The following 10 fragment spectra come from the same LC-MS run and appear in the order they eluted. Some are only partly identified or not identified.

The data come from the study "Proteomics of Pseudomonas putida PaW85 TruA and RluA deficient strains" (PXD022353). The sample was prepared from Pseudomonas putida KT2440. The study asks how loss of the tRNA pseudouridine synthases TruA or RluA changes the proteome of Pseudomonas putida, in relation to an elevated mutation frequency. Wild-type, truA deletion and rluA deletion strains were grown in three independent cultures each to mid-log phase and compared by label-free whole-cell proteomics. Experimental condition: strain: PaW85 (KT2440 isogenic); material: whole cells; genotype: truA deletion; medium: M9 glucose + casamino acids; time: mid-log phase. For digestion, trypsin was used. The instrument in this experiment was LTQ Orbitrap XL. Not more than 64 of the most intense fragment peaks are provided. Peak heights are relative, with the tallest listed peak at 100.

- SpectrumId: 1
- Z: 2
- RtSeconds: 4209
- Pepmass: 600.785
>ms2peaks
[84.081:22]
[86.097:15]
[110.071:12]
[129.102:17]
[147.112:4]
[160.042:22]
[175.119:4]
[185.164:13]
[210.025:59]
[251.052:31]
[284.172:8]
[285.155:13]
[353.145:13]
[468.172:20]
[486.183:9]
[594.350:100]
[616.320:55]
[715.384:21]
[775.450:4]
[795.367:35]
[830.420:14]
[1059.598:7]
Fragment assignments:
| m/z | ion |
|---|---|
| 147.112 | y1+ +K |
| 284.172 | y2+ +H |
| 616.320 | y5+ +GQF |
| 715.384 | y6+ +V |
| 830.420 | y7+ +D |
| 486.183 | b5+ |
| 129.102 | y1-H2O+ |
| 353.145 | b4-H2O+ |
| 468.172 | b5-H2O+ |
| 285.155 | internal VGQ |
| 84.081 | imm K-NH3 |
| 110.071 | imm H |
Best candidate: [Gln->pyro-Glu]-QASTDVGQFHK
Conf.: near certain, 99%
Elemental formula: C52H77N15O18 | Source protein: Leucine--tRNA ligase (leuS, Q88DN1) | Residues: 719-729 | Protein's organism: Pseudomonas putida

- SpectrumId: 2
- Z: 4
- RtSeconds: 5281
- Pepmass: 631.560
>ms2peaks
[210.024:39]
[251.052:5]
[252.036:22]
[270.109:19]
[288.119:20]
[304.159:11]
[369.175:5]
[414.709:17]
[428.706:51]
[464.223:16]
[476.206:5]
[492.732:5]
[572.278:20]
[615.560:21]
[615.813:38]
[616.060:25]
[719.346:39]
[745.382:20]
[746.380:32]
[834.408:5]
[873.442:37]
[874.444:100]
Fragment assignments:
| m/z | ion |
|---|---|
| 834.408 | y16++ |
| 572.278 | b5+ |
| 719.346 | b6+ +F |
| 428.706 | b7++ +H |
| 464.223 | b8++ +A |
| 492.732 | b9++ +G |
| 615.560 | precursor-CH4SO++++ |
| 270.109 | internal GTE-H2O |
| 288.119 | internal GTE |
| 615.813 | precursor-CH4SO++++ iso1 |
| 616.060 | precursor-CH4SO++++ iso2 |
Best candidate: QRGTEFHAGYGVGM[Oxidation]GKDHTLFAK
Conf.: toss-up, 60%
Close rivals: something unlisted (toss-up, 40%)

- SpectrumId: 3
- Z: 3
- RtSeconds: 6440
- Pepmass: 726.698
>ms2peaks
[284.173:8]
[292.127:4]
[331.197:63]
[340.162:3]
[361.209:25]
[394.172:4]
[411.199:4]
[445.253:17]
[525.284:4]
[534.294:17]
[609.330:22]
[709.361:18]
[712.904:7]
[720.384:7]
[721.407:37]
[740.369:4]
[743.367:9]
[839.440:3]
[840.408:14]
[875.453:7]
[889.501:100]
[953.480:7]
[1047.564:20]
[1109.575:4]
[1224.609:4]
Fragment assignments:
| m/z | ion |
|---|---|
| 721.407 | y7+ |
| 361.209 | y7++ |
| 889.501 | y9+ +PA |
| 445.253 | y9++ |
| 1047.564 | y11+ +GT |
| 340.162 | b3+ +NPQ |
| 411.199 | b4+ +A |
| 709.361 | b7+ +VQA |
| 840.408 | b8+ +M |
| 875.453 | y17-H2O++ |
| 394.172 | b4-NH3+ |
| 292.127 | internal YQ |
Best candidate: NPQAVQAMYQGTPAPAHGLAR
Conf.: very likely, 90%
Elemental formula: C94H148N30O28S | Source protein: Putative glucose-6-phosphate 1-epimerase (PP_5332, Q88C51) | Residues: 78-98 | Protein's organism: Pseudomonas putida

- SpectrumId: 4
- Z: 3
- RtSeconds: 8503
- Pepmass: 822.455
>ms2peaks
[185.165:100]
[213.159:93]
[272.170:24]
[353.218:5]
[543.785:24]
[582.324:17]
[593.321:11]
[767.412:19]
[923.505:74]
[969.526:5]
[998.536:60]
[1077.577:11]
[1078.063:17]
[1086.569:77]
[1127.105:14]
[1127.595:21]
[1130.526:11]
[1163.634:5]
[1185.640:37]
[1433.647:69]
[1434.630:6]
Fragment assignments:
| m/z | ion |
|---|---|
| 767.412 | y6+ |
| 923.505 | y8+ +GV |
| 1086.569 | y9+ +Y |
| 543.785 | y9++ |
| 1185.640 | y10+ +V |
| 593.321 | y10++ |
| 998.536 | y19++ |
| 1077.577 | y21++ +SA |
| 1127.105 | y22++ +V |
| 213.159 | b2+ +VI |
| 1163.634 | b13-H2O+ |
| 582.324 | b13-H2O++ |
| 185.165 | a2+ |
Best candidate: VIVSAPAKGADATVVYGVNHDILR
Conf.: very likely, 90%
Elemental formula: C110H181N31O33 | Source protein: Glyceraldehyde-3-phosphate dehydrogenase (gapA, Q88P44) | Residues: 120-143 | Protein's organism: Pseudomonas putida

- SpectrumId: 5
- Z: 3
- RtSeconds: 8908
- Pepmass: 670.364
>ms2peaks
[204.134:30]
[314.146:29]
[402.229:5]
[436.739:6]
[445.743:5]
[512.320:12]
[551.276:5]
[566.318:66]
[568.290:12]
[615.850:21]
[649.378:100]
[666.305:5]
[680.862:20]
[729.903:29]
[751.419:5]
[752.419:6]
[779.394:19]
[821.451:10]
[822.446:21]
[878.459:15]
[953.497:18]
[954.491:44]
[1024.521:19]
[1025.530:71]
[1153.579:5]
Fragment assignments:
| m/z | ion |
|---|---|
| 204.134 | y2+ +GK |
| 551.276 | y5+ +FAE |
| 666.305 | y6+ +D |
| 779.394 | y7+ +I |
| 878.459 | y8+ +V |
| 680.862 | y13++ |
| 512.320 | b4+ |
| 649.378 | b5+ +H |
| 402.229 | b7++ +PG |
| 445.743 | b8++ +S |
| 566.318 | b10++ +LQ |
| 615.850 | b11++ +V |
| 729.903 | b13++ +ID |
| 436.739 | b8-H2O++ |
Best candidate: RLIEHPGSLQVIDFAEGK
Conf.: near certain, 99%
Elemental formula: C90H145N25O27 | Source protein: Trk system potassium uptake protein TrkA (trkA, Q88RR4) | Residues: 134-151 | Protein's organism: Pseudomonas putida

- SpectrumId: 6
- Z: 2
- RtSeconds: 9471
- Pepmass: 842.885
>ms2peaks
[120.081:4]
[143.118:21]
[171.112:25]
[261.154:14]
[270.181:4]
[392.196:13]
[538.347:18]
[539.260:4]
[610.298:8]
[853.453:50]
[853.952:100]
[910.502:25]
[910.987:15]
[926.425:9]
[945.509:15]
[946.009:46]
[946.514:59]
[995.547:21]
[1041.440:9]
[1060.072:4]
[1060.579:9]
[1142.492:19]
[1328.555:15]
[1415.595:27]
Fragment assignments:
| m/z | ion |
|---|---|
| 261.154 | y3+ +GGK |
| 392.196 | y4+ +M |
| 539.260 | y5+ +F |
| 610.298 | y6+ +A |
| 926.425 | y9+ +GMQ |
| 1041.440 | y10+ +D |
| 1142.492 | y11+ +T |
| 1328.555 | y13+ +GE |
| 1415.595 | y14+ +S |
| 171.112 | b2+ +GI |
| 270.181 | b3+ +V |
| 143.118 | a2+ |
| 120.081 | imm F |
Best candidate: GIVSGETDGMQAFMGGK
Conf.: near certain, 99%
Elemental formula: C70H113N19O25S2 | Source protein: SCP2 domain-containing protein (PP_3924, Q88G02) | Residues: 70-86 | Protein's organism: Pseudomonas putida

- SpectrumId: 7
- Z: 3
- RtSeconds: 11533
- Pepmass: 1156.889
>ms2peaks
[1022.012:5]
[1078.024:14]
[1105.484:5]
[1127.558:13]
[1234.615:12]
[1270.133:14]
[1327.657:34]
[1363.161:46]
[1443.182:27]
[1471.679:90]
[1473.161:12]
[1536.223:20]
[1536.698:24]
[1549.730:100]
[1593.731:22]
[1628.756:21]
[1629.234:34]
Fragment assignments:
| m/z | ion |
|---|---|
| 1105.484 | y9+ |
| 1549.730 | y13+ |
| 1078.024 | y18++ |
| 1127.558 | y19++ +V |
| 1234.615 | y21++ +DV |
| 1270.133 | y22++ +A |
| 1327.657 | y23++ +D |
| 1363.161 | y24++ +A |
| 1443.182 | y25++ +C[Carbamidomethyl] |
| 1471.679 | y26++ +G |
| 1536.223 | y27++ +E |
| 1628.756 | y29++ +AN |
Best candidate: VLANEGC[Carbamidomethyl]ADADVVLVQHQPSLFALNDEVC[Carbamidomethyl]ER
Conf.: very likely, 90%
Elemental formula: C147H234N42O51S2 | Source protein: Mannosyltransferase (PP_1780, Q88LZ6) | Residues: 883-913 | Protein's organism: Pseudomonas putida

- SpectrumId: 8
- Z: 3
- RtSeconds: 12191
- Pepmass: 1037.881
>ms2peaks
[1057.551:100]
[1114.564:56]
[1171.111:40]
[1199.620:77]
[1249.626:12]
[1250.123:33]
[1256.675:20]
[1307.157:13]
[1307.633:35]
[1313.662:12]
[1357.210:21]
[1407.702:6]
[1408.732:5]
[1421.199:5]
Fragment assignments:
| m/z | ion |
|---|---|
| 1057.551 | y20++ |
| 1114.564 | y21++ +N |
| 1171.111 | y22++ +L |
| 1199.620 | y23++ +G |
| 1313.662 | y25++ +DL |
| 1357.210 | y26++ +S |
| 1407.702 | y27++ +T |
Best candidate: AILTSDLGLNPSSAGTTIRVPMPALTEETR
Conf.: toss-up, 60%
Close rivals: something unlisted (toss-up, 40%)

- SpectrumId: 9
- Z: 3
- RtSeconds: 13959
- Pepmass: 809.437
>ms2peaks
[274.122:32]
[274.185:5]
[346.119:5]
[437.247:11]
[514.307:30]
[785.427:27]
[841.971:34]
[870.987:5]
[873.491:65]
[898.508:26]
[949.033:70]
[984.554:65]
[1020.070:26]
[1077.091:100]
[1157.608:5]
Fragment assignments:
| m/z | ion |
|---|---|
| 274.185 | y2+ +VR |
| 785.427 | y13++ |
| 841.971 | y14++ +I |
| 898.508 | y15++ +I |
| 949.033 | y16++ +T |
| 984.554 | y17++ +A |
| 1020.070 | y18++ +A |
| 1077.091 | y19++ +N |
| 274.122 | b2+ +IC[Carbamidomethyl] |
| 346.119 | internal C[Carbamidomethyl]NA |
Best candidate: IC[Carbamidomethyl]NAATIIGLQWLALNRDEVR
Conf.: very likely, 90%
Elemental formula: C106H176N32O31S | Source protein: ADP-ribose pyrophosphatase (nudF, Q88DA8) | Residues: 185-205 | Protein's organism: Pseudomonas putida

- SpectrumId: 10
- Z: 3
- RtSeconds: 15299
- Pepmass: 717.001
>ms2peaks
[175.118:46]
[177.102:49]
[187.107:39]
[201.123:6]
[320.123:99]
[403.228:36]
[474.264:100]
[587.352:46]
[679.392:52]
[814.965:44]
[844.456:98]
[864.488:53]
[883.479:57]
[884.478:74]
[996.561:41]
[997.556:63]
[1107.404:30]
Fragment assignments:
| m/z | ion |
|---|---|
| 175.118 | y1+ +R |
| 403.228 | y3+ +ID |
| 474.264 | y4+ +A |
| 587.352 | y5+ +L |
| 844.456 | y7+ +EQ |
| 1107.404 | b9+ |
Best candidate: YYGGC[Carbamidomethyl]EYVDVVEQLAIDR
Conf.: very likely, 90%
Elemental formula: C95H141N23O32S | Source protein: Serine hydroxymethyltransferase 2 (glyA2, Q88Q27) | Residues: 64-81 | Protein's organism: Pseudomonas putida